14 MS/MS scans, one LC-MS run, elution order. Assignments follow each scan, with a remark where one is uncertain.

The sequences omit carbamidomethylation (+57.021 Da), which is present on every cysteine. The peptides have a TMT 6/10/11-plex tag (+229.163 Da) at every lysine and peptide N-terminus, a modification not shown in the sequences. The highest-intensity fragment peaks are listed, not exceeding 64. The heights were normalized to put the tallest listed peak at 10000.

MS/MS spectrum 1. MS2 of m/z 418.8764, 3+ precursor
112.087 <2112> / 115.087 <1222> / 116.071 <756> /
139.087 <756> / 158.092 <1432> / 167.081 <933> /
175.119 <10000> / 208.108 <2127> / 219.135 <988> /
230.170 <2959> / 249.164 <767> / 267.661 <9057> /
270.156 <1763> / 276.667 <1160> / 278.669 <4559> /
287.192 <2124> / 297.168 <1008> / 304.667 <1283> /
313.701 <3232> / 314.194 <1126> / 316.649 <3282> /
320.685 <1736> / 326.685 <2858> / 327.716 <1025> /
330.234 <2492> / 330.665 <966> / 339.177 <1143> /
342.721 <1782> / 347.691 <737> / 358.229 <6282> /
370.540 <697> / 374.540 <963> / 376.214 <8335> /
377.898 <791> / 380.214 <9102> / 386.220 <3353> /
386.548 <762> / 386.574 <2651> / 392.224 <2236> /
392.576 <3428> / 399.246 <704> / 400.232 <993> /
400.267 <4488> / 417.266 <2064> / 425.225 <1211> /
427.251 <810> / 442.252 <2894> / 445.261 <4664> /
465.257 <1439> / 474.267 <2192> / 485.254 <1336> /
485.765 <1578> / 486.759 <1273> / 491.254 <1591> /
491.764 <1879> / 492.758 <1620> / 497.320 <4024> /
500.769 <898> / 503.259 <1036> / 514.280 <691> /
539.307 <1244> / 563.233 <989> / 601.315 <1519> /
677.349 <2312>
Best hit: GASSS[Phospho]PQRR
Chance of being right: 0.85
Competing matches: GASS[Phospho]SPQRR (confidence 0.10)
Precursor mass error: -0.5 ppm
Protein: Serine/arginine repetitive matrix protein 1 (SRRM1, Q8IYB3)
Protein's organism: Homo sapiens
Ion assignments under the best match: 112.09 = immonium R-NH3 | 158.09 = y1-NH3 | 175.12 = y1 | 230.17 = cleaved tag | 270.16 = y4-NH3++ | 278.67 = y4++ | 287.19 = b1 | 314.19 = y2-NH3 | 330.23 = a2 | 358.23 = b2 | 386.22 = precursor-H3PO4+++ | 417.27 = a3 | 427.25 = b3-H2O | 442.25 = y3-NH3 | 445.26 = b3 | 491.76 = b8-H3PO4++ | 514.28 = b4-H2O | 539.31 = y4-NH3 | 601.32 = b5-H3PO4

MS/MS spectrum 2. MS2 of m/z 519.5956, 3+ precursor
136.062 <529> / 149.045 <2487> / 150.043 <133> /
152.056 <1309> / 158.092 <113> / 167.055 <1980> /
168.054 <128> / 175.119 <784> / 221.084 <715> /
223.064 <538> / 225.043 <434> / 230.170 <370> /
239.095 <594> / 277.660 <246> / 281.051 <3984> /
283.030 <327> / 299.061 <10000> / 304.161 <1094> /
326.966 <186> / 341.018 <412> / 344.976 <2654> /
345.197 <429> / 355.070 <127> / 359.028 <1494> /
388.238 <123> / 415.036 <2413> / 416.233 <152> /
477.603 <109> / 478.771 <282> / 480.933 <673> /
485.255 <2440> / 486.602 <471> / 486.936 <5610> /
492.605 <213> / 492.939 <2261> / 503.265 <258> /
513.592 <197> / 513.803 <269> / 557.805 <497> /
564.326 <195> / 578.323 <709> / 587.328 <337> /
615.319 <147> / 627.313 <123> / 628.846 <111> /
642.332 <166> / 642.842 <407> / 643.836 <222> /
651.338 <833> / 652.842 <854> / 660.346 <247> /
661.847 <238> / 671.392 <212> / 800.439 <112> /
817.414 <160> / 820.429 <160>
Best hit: DASPS[Phospho]KEER
Chance of being right: 0.85
Competing matches: DAS[Phospho]PSKEER (confidence 0.15)
Precursor mass error: +0.0 ppm
Protein: Probable ATP-dependent RNA helicase DDX23 (DDX23, Q9BUQ8)
Protein's organism: Homo sapiens
Ion assignments under the best match: 158.09 = y1-NH3 | 175.12 = y1 | 230.17 = cleaved tag | 304.16 = y2 | 345.20 = b1 | 388.24 = a2 | 416.23 = b2 | 478.77 = y6-H3PO4++ | 485.26 = b3-H2O | 486.94 = precursor-H3PO4+++ | 503.27 = b3 | 513.59 = precursor-H2O+++ | 513.80 = b6-H3PO4++ | 557.81 = y8-H3PO4++ | 578.32 = b7-H3PO4++ | 627.31 = b7++ | 642.84 = b8-H3PO4++

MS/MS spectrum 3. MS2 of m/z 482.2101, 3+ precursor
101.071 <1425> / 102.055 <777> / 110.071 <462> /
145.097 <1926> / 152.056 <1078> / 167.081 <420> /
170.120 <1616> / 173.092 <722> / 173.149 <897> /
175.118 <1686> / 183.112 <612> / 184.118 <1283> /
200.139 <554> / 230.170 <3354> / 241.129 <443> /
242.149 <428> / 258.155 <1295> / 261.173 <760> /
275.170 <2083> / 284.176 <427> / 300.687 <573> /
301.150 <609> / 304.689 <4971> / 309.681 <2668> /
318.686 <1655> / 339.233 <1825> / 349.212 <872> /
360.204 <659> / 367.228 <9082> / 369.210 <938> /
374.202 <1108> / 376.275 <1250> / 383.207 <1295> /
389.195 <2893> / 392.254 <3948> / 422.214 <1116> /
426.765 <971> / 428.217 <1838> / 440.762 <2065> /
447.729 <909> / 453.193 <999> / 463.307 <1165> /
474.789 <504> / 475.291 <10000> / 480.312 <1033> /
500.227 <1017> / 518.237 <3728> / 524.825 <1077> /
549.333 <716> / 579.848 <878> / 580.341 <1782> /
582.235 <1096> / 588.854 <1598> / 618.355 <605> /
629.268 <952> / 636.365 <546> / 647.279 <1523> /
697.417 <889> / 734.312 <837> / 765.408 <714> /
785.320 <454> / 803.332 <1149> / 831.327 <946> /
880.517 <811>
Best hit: HLS[Phospho]SEEMM[Oxidation]R
Chance of being right: 0.50
Competing matches: HLS[Phospho]SEEM[Oxidation]MR (confidence 0.30); HLSS[Phospho]EEMM[Oxidation]R (confidence 0.20)
Ion assignments under the best match: 102.06 = immonium E | 110.07 = immonium H | 175.12 = y1 | 184.12 = b1++ | 230.17 = cleaved tag | 258.16 = y2-CH4SO | 275.17 = b3-H3PO4++ | 318.69 = b4-H3PO4++ | 339.23 = a1 | 367.23 = b1 | 383.21 = b5-H3PO4++ | 389.20 = y3-CH4SO | 447.73 = b6-H3PO4++ | 453.19 = y3 | 480.31 = b2 | 518.24 = y4-CH4SO | 549.33 = b3-H3PO4 | 582.24 = y4 | 636.37 = b4-H3PO4 | 647.28 = y5-CH4SO | 734.31 = y6-CH4SO | 765.41 = b5-H3PO4

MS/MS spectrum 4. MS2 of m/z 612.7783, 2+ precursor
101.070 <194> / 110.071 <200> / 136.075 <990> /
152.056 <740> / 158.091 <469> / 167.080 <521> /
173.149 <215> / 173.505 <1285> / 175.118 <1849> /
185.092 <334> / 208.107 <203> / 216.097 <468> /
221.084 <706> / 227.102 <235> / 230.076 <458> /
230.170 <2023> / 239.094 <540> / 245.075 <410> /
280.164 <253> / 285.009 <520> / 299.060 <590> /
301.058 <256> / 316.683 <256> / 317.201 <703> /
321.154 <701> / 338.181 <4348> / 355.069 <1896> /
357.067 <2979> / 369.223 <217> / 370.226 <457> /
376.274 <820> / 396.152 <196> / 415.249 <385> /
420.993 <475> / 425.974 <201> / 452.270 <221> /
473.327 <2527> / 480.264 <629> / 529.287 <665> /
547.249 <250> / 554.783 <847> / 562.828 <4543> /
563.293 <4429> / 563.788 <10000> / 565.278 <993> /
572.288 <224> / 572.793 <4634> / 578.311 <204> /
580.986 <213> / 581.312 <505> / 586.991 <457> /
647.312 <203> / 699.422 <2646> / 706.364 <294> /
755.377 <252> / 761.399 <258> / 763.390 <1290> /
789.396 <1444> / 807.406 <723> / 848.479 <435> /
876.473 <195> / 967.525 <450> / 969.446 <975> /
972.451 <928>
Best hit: SYT[Phospho]PEYR
Chance of being right: 0.95
Precursor mass error: -0.5 ppm
Protein: Transformer-2 protein homolog alpha (TRA2A, Q13595)
Protein's organism: Homo sapiens
Ion assignments: 136.08 = immonium Y | 158.09 = y1-NH3 | 175.12 = y1 | 230.17 = cleaved tag | 317.20 = b1 | 321.15 = y2-NH3 | 338.18 = y2 | 452.27 = a2 | 480.26 = b2 | 547.25 = y4-NH3 | 563.29 = b3-H3PO4 | 563.79 = precursor-H3PO4++ | 647.31 = y5-H3PO4 | 789.40 = b5-H3PO4

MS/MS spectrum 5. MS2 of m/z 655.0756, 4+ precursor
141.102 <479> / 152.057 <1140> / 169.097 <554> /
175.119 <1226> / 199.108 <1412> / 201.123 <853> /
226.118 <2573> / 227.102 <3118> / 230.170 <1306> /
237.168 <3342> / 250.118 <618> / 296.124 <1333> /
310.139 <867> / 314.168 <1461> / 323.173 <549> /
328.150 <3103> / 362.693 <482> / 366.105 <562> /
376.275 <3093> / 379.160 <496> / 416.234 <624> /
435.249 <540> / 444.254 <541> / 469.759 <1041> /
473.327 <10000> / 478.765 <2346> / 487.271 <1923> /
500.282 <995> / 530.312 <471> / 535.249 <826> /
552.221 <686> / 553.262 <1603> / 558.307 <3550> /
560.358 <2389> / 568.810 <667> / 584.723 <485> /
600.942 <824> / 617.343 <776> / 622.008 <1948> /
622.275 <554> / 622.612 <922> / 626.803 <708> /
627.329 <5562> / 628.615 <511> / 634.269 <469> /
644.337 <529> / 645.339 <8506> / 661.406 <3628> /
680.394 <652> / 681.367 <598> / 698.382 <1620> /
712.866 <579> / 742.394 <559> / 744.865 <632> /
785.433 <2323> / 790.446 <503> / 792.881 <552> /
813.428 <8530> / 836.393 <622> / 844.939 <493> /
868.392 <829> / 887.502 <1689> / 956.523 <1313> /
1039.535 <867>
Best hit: EGAASPAPETPQPTS[Phospho]PETSPK
Chance of being right: 0.98
Precursor mass error: +0.3 ppm
Protein: Coiled-coil domain-containing protein 9 (CCDC9, Q9Y3X0)
Protein's organism: Homo sapiens
Ion assignments: 141.10 = int PA-CO | 169.10 = int PA | 199.11 = int TP | 226.12 = int PQ | 227.10 = int PE | 230.17 = cleaved tag | 237.17 = y2++ | 310.14 = int PET-H2O | 323.17 = int PQP | 328.15 = int PET | 366.11 = int PTS[Phospho] | 376.28 = y1 | 416.23 = b2 | 435.25 = y6-H2O++ | 444.25 = y6++ | 473.33 = y2 | 478.77 = y7-H3PO4++ | 487.27 = b3 | 530.31 = a4 | 553.26 = int PETPQ | 558.31 = b4 | 560.36 = y3 | 617.34 = a5 | 626.80 = y9++ | 627.33 = b5-H2O | 645.34 = b5 | 661.41 = y4 | 742.39 = b6 | 785.43 = a7 | 790.45 = y5 | 813.43 = b7 | 887.50 = y6 | 956.52 = y7-H3PO4

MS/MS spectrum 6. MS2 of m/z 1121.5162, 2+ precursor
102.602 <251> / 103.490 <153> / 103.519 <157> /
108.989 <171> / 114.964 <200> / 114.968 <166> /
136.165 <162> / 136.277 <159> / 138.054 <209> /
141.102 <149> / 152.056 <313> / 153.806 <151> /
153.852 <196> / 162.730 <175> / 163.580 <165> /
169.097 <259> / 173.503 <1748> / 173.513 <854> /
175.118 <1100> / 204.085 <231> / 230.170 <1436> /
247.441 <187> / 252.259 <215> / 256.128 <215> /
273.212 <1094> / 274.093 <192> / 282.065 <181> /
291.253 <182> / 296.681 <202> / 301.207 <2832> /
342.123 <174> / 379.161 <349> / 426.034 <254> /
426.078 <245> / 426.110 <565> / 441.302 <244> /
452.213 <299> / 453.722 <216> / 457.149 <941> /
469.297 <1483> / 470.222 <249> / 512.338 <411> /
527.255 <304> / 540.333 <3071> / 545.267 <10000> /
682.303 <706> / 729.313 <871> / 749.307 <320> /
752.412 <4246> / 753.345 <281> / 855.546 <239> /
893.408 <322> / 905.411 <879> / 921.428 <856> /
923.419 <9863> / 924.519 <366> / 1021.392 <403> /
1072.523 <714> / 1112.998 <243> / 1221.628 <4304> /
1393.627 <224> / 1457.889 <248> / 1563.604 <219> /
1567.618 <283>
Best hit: APAAPDPASVDPPS[Phospho]DPSADR
Chance of being right: 0.90
Precursor mass error: +1.1 ppm
Protein: APC membrane recruitment protein 2 (AMER2, Q8N7J2)
Protein's organism: Homo sapiens
Ion assignments: 141.10 = int PA-CO | 169.10 = int PA | 175.12 = y1 | 230.17 = cleaved tag | 256.13 = int PAS | 273.21 = a1 | 301.21 = b1 | 441.30 = a3 | 452.21 = int PAAPD | 469.30 = b3 | 470.22 = int PASVD | 512.34 = a4 | 527.26 = y5-H2O | 540.33 = b4 | 545.27 = y5 | 729.31 = y7-H3PO4 | 752.41 = b6 | 923.42 = y9-H3PO4 | 1021.39 = y9 | 1072.52 = precursor-H3PO4++ | 1113.00 = precursor-NH3++ | 1221.63 = b11

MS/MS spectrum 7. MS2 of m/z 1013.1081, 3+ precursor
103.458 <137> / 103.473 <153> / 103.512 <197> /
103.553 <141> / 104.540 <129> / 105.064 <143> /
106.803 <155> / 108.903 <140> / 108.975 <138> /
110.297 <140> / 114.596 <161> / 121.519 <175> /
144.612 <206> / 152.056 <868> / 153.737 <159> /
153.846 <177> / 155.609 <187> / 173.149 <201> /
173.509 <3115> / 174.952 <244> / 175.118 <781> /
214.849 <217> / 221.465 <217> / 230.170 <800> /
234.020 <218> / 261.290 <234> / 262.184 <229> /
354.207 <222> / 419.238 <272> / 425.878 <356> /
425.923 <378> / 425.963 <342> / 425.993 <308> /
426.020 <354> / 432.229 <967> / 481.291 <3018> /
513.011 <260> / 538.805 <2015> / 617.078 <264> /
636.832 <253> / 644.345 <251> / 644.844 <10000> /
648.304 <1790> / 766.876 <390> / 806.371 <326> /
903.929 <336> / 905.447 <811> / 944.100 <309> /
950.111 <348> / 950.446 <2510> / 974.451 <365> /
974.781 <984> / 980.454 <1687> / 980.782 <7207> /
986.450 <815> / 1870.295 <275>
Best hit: SDTDTGVCS[Phospho]GTDEDPDDKNAPFR
Chance of being right: 0.65
Competing matches: SDTDTGVCSGT[Phospho]DEDPDDKNAPFR (confidence 0.25)
Protein: WD repeat-containing protein 44 (WDR44, Q5JSH3)
Protein's organism: Homo sapiens
Ion assignments under the best match: 175.12 = y1 | 230.17 = cleaved tag | 419.24 = y3 | 432.23 = b2 | 481.29 = y6++ | 538.81 = y7++ | 644.84 = y9++ | 648.30 = b4 | 766.88 = y11++ | 806.37 = b6 | 905.45 = b7 | 980.45 = precursor-H3PO4+++

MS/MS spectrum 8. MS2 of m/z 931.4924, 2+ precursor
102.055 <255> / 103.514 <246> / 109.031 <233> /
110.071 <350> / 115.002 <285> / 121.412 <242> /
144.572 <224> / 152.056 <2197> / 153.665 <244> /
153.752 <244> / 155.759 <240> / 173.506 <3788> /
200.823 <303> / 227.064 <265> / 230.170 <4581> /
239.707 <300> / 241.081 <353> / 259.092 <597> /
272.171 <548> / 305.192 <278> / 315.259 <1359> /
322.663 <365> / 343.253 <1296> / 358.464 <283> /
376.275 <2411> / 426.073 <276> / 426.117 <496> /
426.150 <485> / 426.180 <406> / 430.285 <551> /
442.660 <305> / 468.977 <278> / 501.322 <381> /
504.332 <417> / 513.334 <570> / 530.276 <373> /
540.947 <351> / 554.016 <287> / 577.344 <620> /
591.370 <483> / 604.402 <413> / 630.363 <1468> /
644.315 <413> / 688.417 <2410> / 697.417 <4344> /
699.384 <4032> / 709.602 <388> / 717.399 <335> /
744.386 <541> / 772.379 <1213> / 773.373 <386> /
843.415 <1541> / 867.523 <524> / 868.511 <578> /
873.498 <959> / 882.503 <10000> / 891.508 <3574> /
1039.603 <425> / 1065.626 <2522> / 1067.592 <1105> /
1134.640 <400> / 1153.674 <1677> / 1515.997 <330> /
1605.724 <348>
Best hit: ISAES[Phospho]PTGLPSHK
Chance of being right: 0.98
Precursor mass error: -2.7 ppm
Protein: Synaptotagmin-like protein 4 (SYTL4, Q96C24)
Protein's organism: Homo sapiens
Ion assignments: 102.06 = immonium E | 110.07 = immonium H | 230.17 = cleaved tag | 315.26 = a1 | 343.25 = b1 | 376.28 = y1 | 430.29 = b2 | 501.32 = b3 | 513.33 = y2 | 630.36 = b4 | 697.42 = y4 | 699.38 = b5-H3PO4 | 867.52 = y6 | 882.50 = precursor-H3PO4++ | 1065.63 = y8 | 1067.59 = b9-H3PO4 | 1134.64 = y9-H3PO4

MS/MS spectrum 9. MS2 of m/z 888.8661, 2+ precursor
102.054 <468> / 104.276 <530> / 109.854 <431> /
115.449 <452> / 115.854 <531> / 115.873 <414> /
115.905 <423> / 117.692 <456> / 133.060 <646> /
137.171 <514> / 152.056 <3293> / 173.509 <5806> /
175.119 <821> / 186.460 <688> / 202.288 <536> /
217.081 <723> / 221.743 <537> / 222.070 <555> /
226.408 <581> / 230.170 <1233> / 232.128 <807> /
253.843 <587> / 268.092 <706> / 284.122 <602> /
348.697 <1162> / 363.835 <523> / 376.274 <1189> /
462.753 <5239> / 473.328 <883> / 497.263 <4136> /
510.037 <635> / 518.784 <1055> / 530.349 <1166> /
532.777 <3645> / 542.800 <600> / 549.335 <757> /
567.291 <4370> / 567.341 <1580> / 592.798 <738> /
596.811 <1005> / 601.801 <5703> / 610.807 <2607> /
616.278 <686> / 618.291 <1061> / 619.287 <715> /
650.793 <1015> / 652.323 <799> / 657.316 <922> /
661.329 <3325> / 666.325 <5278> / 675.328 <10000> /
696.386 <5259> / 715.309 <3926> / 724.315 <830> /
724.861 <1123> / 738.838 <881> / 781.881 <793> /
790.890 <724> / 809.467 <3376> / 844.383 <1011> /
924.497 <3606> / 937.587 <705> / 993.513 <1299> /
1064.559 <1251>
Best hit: ISHELDS[Phospho]AS[Phospho]SEVN
Chance of being right: 0.70
Competing matches: ISHELDS[Phospho]ASS[Phospho]EVN (confidence 0.25)
Protein: Osteopontin (SPP1, P10451)
Protein's organism: Homo sapiens
Ion assignments under the best match: 102.05 = immonium E | 133.06 = y1 | 230.17 = cleaved tag | 232.13 = y2 | 462.75 = b6++ | 497.26 = b7-H3PO4++ | 532.78 = b8-H3PO4++ | 549.34 = b3-H2O | 567.34 = b3 | 616.28 = b9-H3PO4++ | 696.39 = b4 | 724.32 = b11-H3PO4++ | 809.47 = b5 | 924.50 = b6 | 993.51 = b7-H3PO4 | 1064.56 = b8-H3PO4

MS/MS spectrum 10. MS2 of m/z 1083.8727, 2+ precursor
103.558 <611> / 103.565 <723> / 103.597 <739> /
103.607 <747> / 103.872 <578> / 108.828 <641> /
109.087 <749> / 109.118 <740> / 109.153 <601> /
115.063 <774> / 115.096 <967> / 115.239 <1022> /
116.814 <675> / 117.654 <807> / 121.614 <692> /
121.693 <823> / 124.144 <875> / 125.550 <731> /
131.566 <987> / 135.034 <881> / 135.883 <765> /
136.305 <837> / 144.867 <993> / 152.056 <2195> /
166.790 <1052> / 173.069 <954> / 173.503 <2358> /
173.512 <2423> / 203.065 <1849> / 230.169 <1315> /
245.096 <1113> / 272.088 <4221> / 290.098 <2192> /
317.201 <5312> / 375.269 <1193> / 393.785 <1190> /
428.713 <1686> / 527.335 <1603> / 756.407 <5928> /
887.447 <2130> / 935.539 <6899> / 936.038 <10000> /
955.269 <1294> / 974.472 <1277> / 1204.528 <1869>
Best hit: SPLNDMSDDDDDDDSS[Phospho]D
Chance of being right: 0.90
Competing matches: SPLNDMSDDDDDDDS[Phospho]SD (confidence 0.05)
Precursor mass error: +0.1 ppm
Protein: Pleckstrin homology domain-containing family F member 2 (PLEKHF2, Q9H8W4)
Protein's organism: Homo sapiens
Ion assignments under the best match: 203.07 = y2-H3PO4 | 230.17 = cleaved tag | 290.10 = y3-H3PO4 | 317.20 = b1 | 527.34 = b3 | 756.41 = b5 | 887.45 = b6 | 974.47 = b7 | 1204.53 = b9

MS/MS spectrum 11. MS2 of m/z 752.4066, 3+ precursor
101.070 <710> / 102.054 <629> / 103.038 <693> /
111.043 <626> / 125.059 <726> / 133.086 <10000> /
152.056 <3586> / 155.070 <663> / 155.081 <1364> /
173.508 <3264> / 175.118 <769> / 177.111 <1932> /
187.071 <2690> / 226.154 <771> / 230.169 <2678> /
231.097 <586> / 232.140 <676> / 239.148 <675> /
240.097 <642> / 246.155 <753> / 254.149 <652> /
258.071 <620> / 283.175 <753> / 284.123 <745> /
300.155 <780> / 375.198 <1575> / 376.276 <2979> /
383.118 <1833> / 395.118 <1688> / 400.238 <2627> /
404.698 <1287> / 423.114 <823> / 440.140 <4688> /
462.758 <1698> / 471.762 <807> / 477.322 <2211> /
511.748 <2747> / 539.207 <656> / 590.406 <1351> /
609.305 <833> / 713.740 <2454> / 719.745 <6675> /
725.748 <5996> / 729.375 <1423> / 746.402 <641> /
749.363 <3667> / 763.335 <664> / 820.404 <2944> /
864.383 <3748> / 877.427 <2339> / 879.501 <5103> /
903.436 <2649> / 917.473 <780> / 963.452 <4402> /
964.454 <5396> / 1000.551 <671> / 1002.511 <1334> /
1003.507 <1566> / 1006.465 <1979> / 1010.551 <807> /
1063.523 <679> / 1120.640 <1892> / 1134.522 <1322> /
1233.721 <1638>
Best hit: TS[Phospho]PGRVDLPGSSTTLTK
Chance of being right: 0.85
Competing matches: something unlisted (confidence 0.15)
Precursor mass error: +0.2 ppm
Protein: Sorbin and SH3 domain-containing protein 2 (SORBS2, O94875)
Protein's organism: Homo sapiens
Ion assignments: 230.17 = cleaved tag | 376.28 = y1 | 400.24 = b2-H3PO4 | 404.70 = b5++ | 462.76 = b7-H3PO4++ | 477.32 = y2 | 511.75 = b7++ | 590.41 = y3 | 719.75 = precursor-H3PO4+++ | 746.40 = precursor-H2O+++ | 879.50 = y15++ | 1120.64 = y9 | 1233.72 = y10

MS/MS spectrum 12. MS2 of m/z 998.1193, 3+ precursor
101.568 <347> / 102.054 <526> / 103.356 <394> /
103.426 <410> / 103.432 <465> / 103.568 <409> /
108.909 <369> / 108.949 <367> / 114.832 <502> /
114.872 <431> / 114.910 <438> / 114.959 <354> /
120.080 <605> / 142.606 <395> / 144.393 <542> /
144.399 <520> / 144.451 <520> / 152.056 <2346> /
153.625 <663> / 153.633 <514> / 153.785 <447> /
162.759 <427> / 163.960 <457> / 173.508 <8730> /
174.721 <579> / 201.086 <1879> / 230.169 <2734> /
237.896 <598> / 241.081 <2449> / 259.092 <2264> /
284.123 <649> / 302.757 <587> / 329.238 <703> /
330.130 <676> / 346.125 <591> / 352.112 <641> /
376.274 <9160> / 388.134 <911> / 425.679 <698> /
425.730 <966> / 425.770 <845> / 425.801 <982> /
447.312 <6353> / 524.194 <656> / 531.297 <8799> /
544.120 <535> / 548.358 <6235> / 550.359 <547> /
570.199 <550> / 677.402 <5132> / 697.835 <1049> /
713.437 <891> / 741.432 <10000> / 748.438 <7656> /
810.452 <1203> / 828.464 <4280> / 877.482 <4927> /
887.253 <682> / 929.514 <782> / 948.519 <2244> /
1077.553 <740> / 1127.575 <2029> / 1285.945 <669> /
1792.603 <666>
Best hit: VSDPISTS[Phospho]ESSEEEEEAEAETAK
Chance of being right: 0.85
Competing matches: VSDPISTSESS[Phospho]EEEEEAEAETAK (confidence 0.10); VSDPISTSES[Phospho]SEEEEEAEAETAK (confidence 0.05)
Precursor mass error: -0.5 ppm
Protein: Treacle protein (TCOF1, Q13428)
Protein's organism: Homo sapiens
Ion assignments under the best match: 102.05 = immonium E | 201.09 = int EA | 230.17 = cleaved tag | 241.08 = int EE-H2O | 259.09 = int EE | 329.24 = b1 | 330.13 = int EEA | 346.13 = int SEE | 376.27 = y1 | 388.13 = int EEE | 447.31 = y2 | 531.30 = b3 | 548.36 = y3 | 677.40 = y4 | 713.44 = a5 | 741.43 = b5 | 748.44 = y5 | 810.45 = b6-H2O | 828.46 = b6 | 877.48 = y6 | 929.51 = b7 | 948.52 = y7 | 1077.55 = y8 | 1127.58 = b9-H3PO4

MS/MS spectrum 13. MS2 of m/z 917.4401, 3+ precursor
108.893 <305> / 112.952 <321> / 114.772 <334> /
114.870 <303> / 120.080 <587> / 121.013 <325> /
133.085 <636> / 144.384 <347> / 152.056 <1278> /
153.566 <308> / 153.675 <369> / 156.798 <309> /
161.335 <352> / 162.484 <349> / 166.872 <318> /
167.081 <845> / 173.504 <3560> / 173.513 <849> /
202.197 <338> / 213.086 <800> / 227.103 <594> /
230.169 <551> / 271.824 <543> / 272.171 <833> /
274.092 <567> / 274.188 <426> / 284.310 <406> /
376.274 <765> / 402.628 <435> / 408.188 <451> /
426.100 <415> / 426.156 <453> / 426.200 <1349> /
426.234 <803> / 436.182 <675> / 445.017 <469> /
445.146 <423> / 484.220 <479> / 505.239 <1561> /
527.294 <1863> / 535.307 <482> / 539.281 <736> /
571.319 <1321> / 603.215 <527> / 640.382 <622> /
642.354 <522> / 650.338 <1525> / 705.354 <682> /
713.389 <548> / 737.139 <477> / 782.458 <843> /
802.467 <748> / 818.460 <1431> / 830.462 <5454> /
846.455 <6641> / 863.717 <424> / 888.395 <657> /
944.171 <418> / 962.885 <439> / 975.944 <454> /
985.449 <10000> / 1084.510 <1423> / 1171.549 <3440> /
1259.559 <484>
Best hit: SM[Oxidation]VSPVPS[Phospho]PTGTISVPNSCPASPR
Chance of being right: 0.80
Competing matches: SM[Oxidation]VSPVPSPTGT[Phospho]ISVPNSCPASPR (confidence 0.05); something unlisted (confidence 0.15)
Protein: Forkhead box protein K1 (FOXK1, P85037)
Protein's organism: Homo sapiens
Ion assignments under the best match: 230.17 = cleaved tag | 272.17 = y2 | 484.22 = y9-H2O++ | 527.29 = y5 | 535.31 = a3 | 650.34 = b4 | 782.46 = b6-CH4SO | 818.46 = a6 | 846.46 = b6 | 888.40 = y8 | 985.45 = y9 | 1084.51 = y10 | 1171.55 = y11

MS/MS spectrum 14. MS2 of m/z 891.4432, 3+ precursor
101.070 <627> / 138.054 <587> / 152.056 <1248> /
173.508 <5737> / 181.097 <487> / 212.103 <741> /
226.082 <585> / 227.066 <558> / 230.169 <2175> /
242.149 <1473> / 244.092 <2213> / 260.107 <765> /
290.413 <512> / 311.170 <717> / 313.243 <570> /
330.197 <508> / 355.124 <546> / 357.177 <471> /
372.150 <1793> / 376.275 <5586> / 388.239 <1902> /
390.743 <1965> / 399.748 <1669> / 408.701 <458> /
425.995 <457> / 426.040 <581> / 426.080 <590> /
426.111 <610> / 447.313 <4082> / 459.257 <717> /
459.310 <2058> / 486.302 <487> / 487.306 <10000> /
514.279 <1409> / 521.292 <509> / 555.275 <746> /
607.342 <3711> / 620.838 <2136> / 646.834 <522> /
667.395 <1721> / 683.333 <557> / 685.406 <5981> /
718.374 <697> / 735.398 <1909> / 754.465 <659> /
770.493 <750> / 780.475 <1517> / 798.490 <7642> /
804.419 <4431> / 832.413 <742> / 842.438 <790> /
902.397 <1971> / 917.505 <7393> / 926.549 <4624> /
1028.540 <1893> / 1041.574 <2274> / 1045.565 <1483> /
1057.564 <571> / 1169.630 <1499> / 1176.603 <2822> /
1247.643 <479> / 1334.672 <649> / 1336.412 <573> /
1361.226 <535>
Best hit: ASVPTIQDQASAMQLS[Phospho]QCAK
Chance of being right: 0.99
Precursor mass error: -1.4 ppm
Protein: Talin-1 (TLN1, Q9Y490)
Protein's organism: Homo sapiens
Ion assignments: 101.07 = immonium Q | 230.17 = cleaved tag | 242.15 = int IQ | 244.09 = int QD | 260.11 = int MQ | 357.18 = int IQD | 372.15 = int QDQ | 376.28 = y1 | 388.24 = b2 | 447.31 = y2 | 459.26 = y6-H3PO4++ | 459.31 = a3 | 487.31 = b3 | 555.28 = int PTIQD | 607.34 = y3 | 667.40 = b5-H2O | 683.33 = int PTIQDQ | 685.41 = b5 | 718.37 = y4-NH3 | 735.40 = y4 | 770.49 = a6 | 780.48 = b6-H2O | 798.49 = b6 | 804.42 = y5-H3PO4 | 902.40 = y5 | 917.51 = y6-H3PO4 | 926.55 = b7 | 1041.57 = b8 | 1045.57 = y7-H3PO4 | 1169.63 = b9 | 1176.60 = y8-H3PO4 | 1247.64 = y9-H3PO4 | 1334.67 = y10-H3PO4

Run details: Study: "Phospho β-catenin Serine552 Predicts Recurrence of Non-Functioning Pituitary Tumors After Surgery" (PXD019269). Biological source: Homo sapiens. Cleavage enzyme: trypsin. MS/MS on LTQ Orbitrap, fragmentation by HCD.